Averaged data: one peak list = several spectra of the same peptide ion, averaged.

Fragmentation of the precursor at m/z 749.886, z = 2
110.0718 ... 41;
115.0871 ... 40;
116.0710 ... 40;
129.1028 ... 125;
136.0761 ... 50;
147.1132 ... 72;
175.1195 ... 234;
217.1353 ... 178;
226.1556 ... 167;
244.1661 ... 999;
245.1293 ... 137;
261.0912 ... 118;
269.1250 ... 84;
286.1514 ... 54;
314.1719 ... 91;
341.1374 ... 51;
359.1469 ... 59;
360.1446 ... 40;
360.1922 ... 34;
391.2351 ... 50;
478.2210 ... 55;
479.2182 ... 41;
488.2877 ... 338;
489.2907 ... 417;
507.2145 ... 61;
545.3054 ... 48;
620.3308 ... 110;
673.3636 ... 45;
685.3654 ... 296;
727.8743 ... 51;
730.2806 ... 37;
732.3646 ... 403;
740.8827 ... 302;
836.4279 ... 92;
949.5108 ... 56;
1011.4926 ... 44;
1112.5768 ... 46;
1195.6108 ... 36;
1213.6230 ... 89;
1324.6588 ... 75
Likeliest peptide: ERTYLYQGIAER (99%)
Monoisotopic mass: 1497.7576 Da | Intensity explained: 37% | Species: Escherichia coli | Stretches of unproven order: I9-A10
Ion assignments: y4 488.2877 | precursor-H2O^2 740.8827 | y11^2 685.3654 | y1 175.1195 | y7 836.4279 | internal IAE 314.1719 | y10 1213.6230 | b2-NH3 269.1250 | b11 1324.6588 | y8 949.5108 | b2 286.1514 | immonium Y 136.0761 | y5 545.3054 | y9 1112.5768 | y6 673.3636 | b8 1011.4926 | b10 1195.6108

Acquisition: The material is from Escherichia coli. The fragmentation method was HCD.